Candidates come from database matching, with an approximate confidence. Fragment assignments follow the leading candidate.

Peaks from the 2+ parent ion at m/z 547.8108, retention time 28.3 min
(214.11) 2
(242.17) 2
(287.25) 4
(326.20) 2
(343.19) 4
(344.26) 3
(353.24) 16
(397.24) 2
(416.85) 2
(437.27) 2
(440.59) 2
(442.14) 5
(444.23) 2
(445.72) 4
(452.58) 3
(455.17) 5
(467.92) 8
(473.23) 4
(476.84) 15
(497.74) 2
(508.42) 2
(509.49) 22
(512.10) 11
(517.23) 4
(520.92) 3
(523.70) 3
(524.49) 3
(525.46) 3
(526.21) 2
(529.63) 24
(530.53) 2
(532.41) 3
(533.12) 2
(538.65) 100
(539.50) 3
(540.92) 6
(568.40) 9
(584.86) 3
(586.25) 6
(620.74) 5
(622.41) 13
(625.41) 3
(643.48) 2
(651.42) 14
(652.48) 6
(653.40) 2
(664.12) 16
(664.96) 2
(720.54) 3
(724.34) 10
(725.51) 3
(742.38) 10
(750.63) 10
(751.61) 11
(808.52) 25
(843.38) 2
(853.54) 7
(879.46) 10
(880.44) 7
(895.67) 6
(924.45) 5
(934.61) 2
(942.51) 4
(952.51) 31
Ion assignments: y3 +TVK(+6.02) (353.24); y5 +GV (509.49); y6 +L (622.41); y7 +E (751.61); y8 +G (808.52); y10 +GS (952.51); y10^2+ (476.84); b4 (287.25); b6 +GE (473.23); b7 +L (586.25); b9 +GV (742.38); b10 +T (843.38); b11 +V (942.51); y10-H2O (934.61); b5-H2O (326.20); b6-H2O (455.17); b7-H2O (568.40); b9-H2O (724.34); b11-H2O (924.45); prec-H2O^2+ (538.65); b9-H2O iso1 (725.51)
Rank 1: AAGSGELGVTVK(+6.02) (0.99)
Modifications: a heavy SILAC label on K12 | Calculated monoisotopic mass: 1093.6075 Da | Intensity explained: 58% | Bonds covered: 8 of 11 | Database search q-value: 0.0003 | Organism: Mus musculus

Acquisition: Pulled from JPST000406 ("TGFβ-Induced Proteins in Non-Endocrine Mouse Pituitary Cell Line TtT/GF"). Organism(s): Mus musculus. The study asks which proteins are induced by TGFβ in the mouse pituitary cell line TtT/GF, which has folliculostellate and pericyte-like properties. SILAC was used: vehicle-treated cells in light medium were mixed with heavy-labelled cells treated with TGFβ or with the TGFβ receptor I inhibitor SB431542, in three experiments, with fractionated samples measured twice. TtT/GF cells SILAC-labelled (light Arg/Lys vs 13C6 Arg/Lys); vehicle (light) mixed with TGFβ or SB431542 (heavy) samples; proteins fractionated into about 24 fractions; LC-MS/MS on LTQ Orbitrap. Recorded for this sample: strain: TtT/GF; material: cultured cells; silac mix: vehicle (light) and TGFβ (heavy); fraction: fraction 10. Proteins were digested with trypsin. Recorded on LTQ Orbitrap. Fragment tolerance: 0.5 m/z.